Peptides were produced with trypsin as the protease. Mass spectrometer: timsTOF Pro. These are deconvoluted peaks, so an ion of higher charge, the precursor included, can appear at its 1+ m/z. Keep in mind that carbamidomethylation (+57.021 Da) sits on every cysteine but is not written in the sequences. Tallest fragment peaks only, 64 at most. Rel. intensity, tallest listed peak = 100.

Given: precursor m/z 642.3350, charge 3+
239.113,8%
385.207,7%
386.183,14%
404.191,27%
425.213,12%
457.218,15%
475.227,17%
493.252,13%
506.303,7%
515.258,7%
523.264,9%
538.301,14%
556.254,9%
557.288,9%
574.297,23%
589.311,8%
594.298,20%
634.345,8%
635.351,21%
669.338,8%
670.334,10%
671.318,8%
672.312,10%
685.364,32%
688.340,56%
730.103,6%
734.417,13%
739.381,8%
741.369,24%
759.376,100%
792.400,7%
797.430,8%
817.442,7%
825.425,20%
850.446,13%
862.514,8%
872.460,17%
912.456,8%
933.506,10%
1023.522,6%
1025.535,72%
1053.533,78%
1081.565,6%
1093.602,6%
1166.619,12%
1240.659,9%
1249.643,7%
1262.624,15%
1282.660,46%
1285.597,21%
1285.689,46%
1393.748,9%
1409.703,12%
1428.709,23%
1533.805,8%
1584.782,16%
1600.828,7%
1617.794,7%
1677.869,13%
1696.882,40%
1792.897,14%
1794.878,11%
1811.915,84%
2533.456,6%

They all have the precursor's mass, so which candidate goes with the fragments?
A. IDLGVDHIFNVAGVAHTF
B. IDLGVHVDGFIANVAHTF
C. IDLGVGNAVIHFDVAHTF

Answer: B

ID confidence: 0.99
Marked peaks:
ion	m/z
y7	759.376
y17	1811.915
b10	1053.533
a10	1025.535
y6	688.340
y16	1696.882
y3	404.191
y7-H2O	741.369
y5	574.297
b6	635.351
y4	475.227
y8	872.460
y4-H2O	457.218
y3-H2O	386.183
b7	734.417
b11	1166.619
y13-H2O	1409.703
y17-NH3	1794.878
y6-H2O	670.334
y6-NH3	671.318
int(HT)	239.113
y15^2+	792.400
int(DLGV)	385.207